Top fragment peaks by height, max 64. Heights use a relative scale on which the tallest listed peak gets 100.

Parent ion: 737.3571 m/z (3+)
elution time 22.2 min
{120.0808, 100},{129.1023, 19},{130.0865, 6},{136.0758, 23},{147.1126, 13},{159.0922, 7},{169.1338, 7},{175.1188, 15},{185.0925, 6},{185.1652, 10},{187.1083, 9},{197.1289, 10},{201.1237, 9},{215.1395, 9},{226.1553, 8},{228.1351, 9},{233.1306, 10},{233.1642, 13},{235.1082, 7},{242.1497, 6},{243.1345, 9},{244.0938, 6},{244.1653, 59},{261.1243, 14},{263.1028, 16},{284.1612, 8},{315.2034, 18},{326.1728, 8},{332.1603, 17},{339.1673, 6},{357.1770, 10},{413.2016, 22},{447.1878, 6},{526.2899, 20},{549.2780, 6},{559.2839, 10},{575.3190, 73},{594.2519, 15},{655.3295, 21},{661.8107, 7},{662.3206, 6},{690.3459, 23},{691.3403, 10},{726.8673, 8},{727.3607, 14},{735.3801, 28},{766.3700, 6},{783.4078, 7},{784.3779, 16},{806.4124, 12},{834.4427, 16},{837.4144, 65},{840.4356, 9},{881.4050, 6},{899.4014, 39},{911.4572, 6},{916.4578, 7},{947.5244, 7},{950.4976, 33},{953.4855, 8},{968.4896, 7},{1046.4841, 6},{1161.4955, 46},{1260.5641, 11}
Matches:
* SPVELEEDFDVIFDPYAPK - 0.98
Elemental formula: C103H148N20O34
Monoisotopic mass: 2209.0467 Da
Bond coverage: 15 of 18
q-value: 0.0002
Observed mass: 2209.049 Da
Order not fixed by the main ion series: S1-P2, F9-D10, P15-Y16
Fragment matches:
120.0808	F immonium
575.3190	y5
837.4144	y7
244.1653	y2
1161.4955	b10
899.4014	b8
950.4976	y8
690.3459	y6
136.0758	Y immonium
413.2016	b4
655.3295	b6
526.2899	b5
129.1023	y1-18
315.2034	y3
332.1603	int. PYA
263.1028	int. DF
784.3779	b7
261.1243	int. PY
147.1126	y1
1260.5641	b11
233.1306	int. PY-28
197.1289	int. PV
243.1345	int. EL
215.1395	int. EL-28
326.1728	int. PVE
226.1553	y2-18
284.1612	b3
169.1338	int. PV-28
235.1082	int. YA
447.1878	int. DPYA
766.3700	b7-18
130.0865	y1-17
185.0925	b2

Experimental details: Single run from the rat cardiomyoblast cell line H9c2, labelled GA. Sample details: strain: H9c2. The proteins had been digested by trypsin. Ion dissociation was performed by HCD.